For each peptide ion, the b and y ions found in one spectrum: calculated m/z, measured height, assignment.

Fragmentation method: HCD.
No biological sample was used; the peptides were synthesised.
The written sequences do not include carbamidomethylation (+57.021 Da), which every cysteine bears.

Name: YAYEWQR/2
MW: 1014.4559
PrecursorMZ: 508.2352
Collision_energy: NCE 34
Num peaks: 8
175.119 25 y1
235.108 23 b2
303.178 7 y2
398.171 2 b3
489.257 46 y3
618.299 36 y4
781.363 100 y5
852.400 49 y6

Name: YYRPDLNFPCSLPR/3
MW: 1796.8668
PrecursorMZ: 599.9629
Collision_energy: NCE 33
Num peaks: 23
175.119 7 y1
272.172 8 y2
316.663 1 y5^2
327.134 2 b2
348.161 3 b5^2
365.189 40 y6^2
385.256 4 y3
404.703 2 b6^2
438.723 3 y7^2
461.725 4 b7^2
472.288 22 y4
483.235 8 b3
535.259 3 b8^2
632.318 38 y5
695.315 21 b5
729.371 100 y6
736.377 2 y12^2
808.399 14 b6
817.909 1 y13^2
876.440 6 y7
922.442 63 b7
990.483 2 y8
1069.510 12 b8

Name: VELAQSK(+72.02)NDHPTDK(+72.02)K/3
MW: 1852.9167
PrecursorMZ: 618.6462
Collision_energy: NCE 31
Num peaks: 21
147.113 20 y1
229.118 100 b2
342.202 33 b3
347.229 50 y2
413.239 3 b4
513.746 2 y8^2
529.262 2 b9^2
541.298 2 b5
563.304 6 y4
613.804 4 y9^2
657.320 28 y10^2
660.356 28 y5
721.350 25 y11^2
756.868 39 y12^2
797.415 8 y6
813.410 32 y13^2
877.931 8 y14^2
912.442 2 y7
1026.485 8 y8
1226.601 1 y9
1313.633 9 y10

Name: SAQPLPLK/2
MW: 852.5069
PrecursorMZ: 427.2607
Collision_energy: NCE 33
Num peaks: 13
147.113 29 y1
159.076 24 b2
235.670 1 y4^2
260.197 12 y2
284.197 1 y5^2
287.135 4 b3
357.250 100 y3
384.188 1 b4
470.334 9 y4
497.272 1 b5
567.386 30 y5
695.445 1 y6
766.482 1 y7

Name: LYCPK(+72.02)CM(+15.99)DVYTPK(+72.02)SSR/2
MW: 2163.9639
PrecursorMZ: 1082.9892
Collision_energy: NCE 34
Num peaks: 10
175.119 13 y1
262.151 8 y2
277.155 15 b2
349.183 15 y3
646.352 100 y5
747.400 37 y6
910.463 65 y7
1009.531 31 y8
1124.558 20 y9
1271.594 17 y10

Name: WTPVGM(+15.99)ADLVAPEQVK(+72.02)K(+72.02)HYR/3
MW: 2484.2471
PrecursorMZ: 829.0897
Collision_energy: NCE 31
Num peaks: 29
175.119 94 y1
288.134 48 b2
338.182 26 y2
438.240 20 y5^2
475.241 15 y3
487.775 3 y6^2
551.804 10 y7^2
616.325 9 y8^2
664.852 100 y9^2
688.312 3 b6
700.370 73 y10^2
749.904 1 y11^2
863.960 12 y13^2
875.473 41 y5
899.478 5 y14^2
972.996 3 y15^2
974.542 4 y6
1001.507 34 y16^2
1051.041 10 y17^2
1099.567 52 y18^2
1102.600 17 y7
1157.566 7 b11
1231.643 2 y8
1328.696 62 y9
1399.733 24 y10
1498.801 2 y11
1611.885 1 y12
1726.912 1 y13
1797.949 2 y14

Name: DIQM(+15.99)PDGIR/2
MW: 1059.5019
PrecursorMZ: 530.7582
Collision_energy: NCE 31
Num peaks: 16
175.119 19 y1
229.118 23 b2
279.156 8 y5^2
288.203 2 y2
345.224 31 y3
352.673 1 y6^2
357.177 25 b3
416.703 5 y7^2
460.251 2 y4
473.245 2 y8^2
504.212 5 b4
557.304 100 y5
601.265 1 b5
704.340 25 y6
832.398 21 y7
945.482 1 y8

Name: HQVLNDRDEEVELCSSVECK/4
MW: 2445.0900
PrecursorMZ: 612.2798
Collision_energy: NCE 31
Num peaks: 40
147.113 22 y1
218.597 1 y3^2
239.642 1 b4^2
266.125 19 b2
296.664 1 b5^2
307.143 27 y2
311.647 1 y5^2
355.163 1 y6^2
365.193 6 b3
435.178 6 y7^2
436.186 14 y3
478.277 1 b4
489.741 2 b8^2
491.720 1 y8^2
526.590 1 b13^3
535.254 13 y4
554.263 10 b9^2
556.242 1 y9^2
579.934 1 b14^3
618.784 50 b10^2
622.286 22 y5
637.955 1 b16^3
668.318 51 b11^2
707.347 2 b6
709.319 42 y6
732.839 100 b12^2
789.381 15 b13^2
863.448 1 b7
869.349 28 y7
912.913 1 b15^2
978.475 1 b8
982.433 6 y8
1070.484 1 b18^2
1107.518 1 b9
1111.476 1 y9
1236.560 1 b10
1335.629 1 b11
1464.671 1 b12
1468.629 1 y12
1577.755 1 b13